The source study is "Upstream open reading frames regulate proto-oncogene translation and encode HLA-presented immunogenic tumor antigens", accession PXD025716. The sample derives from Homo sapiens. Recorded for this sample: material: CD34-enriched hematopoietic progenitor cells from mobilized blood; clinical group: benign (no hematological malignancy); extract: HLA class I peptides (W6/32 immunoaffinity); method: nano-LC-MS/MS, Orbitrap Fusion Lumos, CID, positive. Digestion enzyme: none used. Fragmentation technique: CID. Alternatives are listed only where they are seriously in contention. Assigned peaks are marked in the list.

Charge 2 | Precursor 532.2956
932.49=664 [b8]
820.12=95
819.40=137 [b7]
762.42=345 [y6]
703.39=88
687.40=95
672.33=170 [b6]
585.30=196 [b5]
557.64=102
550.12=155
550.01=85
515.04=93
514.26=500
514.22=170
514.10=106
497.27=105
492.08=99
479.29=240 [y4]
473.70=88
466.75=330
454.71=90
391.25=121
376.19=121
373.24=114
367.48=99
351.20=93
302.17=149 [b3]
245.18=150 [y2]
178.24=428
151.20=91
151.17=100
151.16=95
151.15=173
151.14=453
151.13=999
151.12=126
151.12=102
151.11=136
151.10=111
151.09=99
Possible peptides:
- TLSPWSFLI	near certain, 99%
PTMs: none
Matched intensity: 27%
Bond coverage: 5 of 8
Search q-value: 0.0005
Organism: Homo sapiens
Neutral mass: 1062.577 Da
Residues whose order the peaks leave open: T1-S3, P4-W5